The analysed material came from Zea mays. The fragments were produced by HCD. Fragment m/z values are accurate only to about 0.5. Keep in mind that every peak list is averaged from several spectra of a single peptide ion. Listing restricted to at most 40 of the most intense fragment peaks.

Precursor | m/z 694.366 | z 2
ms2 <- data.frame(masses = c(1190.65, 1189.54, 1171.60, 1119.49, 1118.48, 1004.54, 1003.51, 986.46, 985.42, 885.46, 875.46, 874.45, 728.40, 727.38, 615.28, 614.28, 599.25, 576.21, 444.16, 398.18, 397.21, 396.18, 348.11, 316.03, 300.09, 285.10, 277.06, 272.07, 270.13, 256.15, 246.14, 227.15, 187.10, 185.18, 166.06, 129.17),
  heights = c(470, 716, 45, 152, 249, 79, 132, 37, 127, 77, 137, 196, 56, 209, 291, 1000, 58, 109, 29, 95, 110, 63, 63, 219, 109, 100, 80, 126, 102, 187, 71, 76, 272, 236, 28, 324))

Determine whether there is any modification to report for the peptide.
No, none to report.

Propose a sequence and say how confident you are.
VVADEFLPWPSK (confidence 0.99)

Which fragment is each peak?
y5 (614.28) | y6 (727.38) | y7 (874.45) | y8 (1003.51) | y9 (1118.48) | y10 (1189.54) | b3 (270.13) | y1-H2O (129.17) | y8-H2O (985.42) | y10-H2O (1171.60) | y5 isotope (615.28) | y6 isotope (728.40) | y7 isotope (875.46) | y8 isotope (1004.54) | y9 isotope (1119.49) | y10 isotope (1190.65)

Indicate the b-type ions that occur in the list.
b3.